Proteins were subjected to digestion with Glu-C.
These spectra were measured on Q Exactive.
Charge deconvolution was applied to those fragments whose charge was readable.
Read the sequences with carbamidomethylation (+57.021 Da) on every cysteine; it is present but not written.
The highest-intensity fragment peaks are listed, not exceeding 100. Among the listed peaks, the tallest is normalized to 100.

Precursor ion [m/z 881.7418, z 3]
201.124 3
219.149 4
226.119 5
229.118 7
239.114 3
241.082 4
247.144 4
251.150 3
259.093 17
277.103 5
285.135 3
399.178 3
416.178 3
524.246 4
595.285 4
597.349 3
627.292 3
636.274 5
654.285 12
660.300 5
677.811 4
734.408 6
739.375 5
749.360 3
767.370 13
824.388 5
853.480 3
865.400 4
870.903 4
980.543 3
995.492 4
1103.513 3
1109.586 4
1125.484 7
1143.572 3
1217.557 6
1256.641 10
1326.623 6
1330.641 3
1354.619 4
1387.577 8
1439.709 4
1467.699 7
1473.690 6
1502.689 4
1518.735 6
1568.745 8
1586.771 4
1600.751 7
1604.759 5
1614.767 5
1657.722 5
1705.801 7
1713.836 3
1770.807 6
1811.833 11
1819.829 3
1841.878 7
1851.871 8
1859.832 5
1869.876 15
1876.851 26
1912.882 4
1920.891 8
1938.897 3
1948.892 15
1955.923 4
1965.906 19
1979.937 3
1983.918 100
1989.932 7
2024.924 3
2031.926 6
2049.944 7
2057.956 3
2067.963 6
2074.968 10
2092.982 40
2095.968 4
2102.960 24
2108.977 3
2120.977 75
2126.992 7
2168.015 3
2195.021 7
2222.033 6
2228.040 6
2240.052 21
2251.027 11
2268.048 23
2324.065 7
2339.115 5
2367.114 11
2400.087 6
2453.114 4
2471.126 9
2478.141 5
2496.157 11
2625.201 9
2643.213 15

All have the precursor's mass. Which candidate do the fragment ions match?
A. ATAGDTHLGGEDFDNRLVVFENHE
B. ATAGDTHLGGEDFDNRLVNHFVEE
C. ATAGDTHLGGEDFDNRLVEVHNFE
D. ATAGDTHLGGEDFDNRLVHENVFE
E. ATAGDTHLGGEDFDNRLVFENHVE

Chosen: B (ATAGDTHLGGEDFDNRLVNHFVEE). How many b and y ions match? 19 for A, 25 for B, 19 for C, 19 for D and 19 for E.

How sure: near certain
Peak assignments:
m/z 277.10: y2
m/z 660.30: y5
m/z 1256.64: y10
m/z 1518.74: y12
m/z 1819.83: y15
m/z 1876.85: y16
m/z 1989.93: y17
m/z 2126.99: y18
m/z 2228.04: y19
m/z 2400.09: y21
m/z 2471.13: y22
m/z 416.18: b5
m/z 654.29: b7
m/z 767.37: b8
m/z 824.39: b9
m/z 1125.48: b12
m/z 1387.58: b14
m/z 1657.72: b16
m/z 1770.81: b17
m/z 1869.88: b18
m/z 1983.92: b19
m/z 2120.98: b20
m/z 2268.05: b21
m/z 2367.11: b22
m/z 2496.16: b23
m/z 259.09: y2-H2O
m/z 1859.83: y16-NH3
m/z 2108.98: y18-H2O
m/z 2453.11: y22-H2O
m/z 226.12: b3-H2O
m/z 636.27: b7-H2O
m/z 749.36: b8-H2O
m/z 1851.87: b18-H2O
m/z 1965.91: b19-H2O
m/z 2102.96: b20-H2O
m/z 2251.03: b21-NH3
m/z 2478.14: b23-H2O
m/z 739.38: a8
m/z 1841.88: a18
m/z 1955.92: a19
m/z 2092.98: a20
m/z 2240.05: a21
m/z 2339.12: a22
m/z 2643.21: prec
m/z 201.12: internal VE-CO
m/z 219.15: internal FV-CO
m/z 229.12: internal VE
m/z 239.11: internal TH
m/z 247.14: internal FV
m/z 251.15: internal HL
m/z 285.14: internal HF
m/z 399.18: internal NHF